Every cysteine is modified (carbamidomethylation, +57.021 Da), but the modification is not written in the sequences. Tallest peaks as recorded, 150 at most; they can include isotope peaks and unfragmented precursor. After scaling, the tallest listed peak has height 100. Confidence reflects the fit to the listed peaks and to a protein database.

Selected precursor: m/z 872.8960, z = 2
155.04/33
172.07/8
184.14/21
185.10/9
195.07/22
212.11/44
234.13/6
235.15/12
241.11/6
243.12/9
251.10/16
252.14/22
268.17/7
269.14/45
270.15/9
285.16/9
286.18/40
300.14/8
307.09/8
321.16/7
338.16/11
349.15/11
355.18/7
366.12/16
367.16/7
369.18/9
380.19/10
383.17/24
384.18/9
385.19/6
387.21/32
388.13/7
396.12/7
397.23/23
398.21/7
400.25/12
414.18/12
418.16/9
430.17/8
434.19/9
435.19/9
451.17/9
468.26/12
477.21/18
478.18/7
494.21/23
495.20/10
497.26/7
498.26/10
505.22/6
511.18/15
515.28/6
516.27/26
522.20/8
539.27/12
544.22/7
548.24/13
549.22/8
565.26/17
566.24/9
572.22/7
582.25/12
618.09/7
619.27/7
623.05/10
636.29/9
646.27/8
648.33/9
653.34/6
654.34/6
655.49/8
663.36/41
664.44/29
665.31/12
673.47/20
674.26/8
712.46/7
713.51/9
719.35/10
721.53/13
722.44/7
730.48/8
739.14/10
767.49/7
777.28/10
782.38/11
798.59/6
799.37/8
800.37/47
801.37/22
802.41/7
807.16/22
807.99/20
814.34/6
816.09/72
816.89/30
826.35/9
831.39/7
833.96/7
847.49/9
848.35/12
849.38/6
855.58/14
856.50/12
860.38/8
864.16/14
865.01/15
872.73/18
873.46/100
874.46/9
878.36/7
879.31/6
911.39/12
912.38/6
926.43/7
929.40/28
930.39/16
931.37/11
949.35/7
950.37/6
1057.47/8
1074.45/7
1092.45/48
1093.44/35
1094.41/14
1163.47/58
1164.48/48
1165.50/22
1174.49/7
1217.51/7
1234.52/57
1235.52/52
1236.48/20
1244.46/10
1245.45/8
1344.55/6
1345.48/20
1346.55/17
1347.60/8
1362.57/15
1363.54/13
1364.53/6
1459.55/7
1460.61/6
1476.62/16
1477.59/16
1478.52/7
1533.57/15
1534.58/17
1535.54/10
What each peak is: y1 = 155.04, a2 = 184.14, b2-NH3 = 195.07, b2 = 212.11, a3 = 241.11, b3-H2O = 251.10, b3-NH3 = 252.14, y2-H2O = 268.17, b3 = 269.14, y2 = 286.18, a4 = 355.18, b4-NH3 = 366.12, y3-H2O = 369.18, b4 = 383.17, y3 = 387.21, y3 13C = 388.13, b5-NH3 = 494.21, b5-NH3 13C = 495.20, y4-H2O = 498.26, b5 = 511.18, y4 = 516.27, b6-NH3 = 565.26, b6 = 582.25, b7-NH3 = 636.29, y5-NH3 = 646.27, b7 = 653.34, y5 = 663.36, y13 2+ = 767.49, y6-H2O = 782.38, b8-NH3 = 799.37, y6 = 800.37, y6 13C = 801.37, y14 2+ = 816.09, precursor-H2O 2+ = 864.16, y7-H2O = 911.39, y7 = 929.40, y7 13C = 930.39, y8-H2O = 1074.45, y8 = 1092.45, y8 13C = 1093.44, y9 = 1163.47, y9 13C = 1164.48, y10-NH3 = 1217.51, y10 = 1234.52, y10 13C = 1235.52, y11-H2O = 1344.55, y11 = 1362.57, y11 13C = 1363.54, b13 = 1459.55, b13 13C = 1460.61, y12 = 1476.62, y12 13C = 1477.59
Interpretation: NPGNQAAYEHFETMK(+8) (prob. 99%)
PTMs: a heavy SILAC label on K15 | Chemical formula: C69[13C]6H109N19[15N]2O25S | Calculated mass: 1743.7766 Da | Precursor mass error: +0.5 ppm | Matched intensity: 51% | Measured neutral mass: 1743.777 Da

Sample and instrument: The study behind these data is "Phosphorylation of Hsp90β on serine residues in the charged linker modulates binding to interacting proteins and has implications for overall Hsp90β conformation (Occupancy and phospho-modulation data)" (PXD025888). Sample organism: Homo sapiens. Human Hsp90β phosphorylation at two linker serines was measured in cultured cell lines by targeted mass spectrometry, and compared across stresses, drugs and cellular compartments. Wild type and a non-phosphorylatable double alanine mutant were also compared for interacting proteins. The data come from Orbitrap Fusion. Fragment m/z values are accurate only to about 0.5.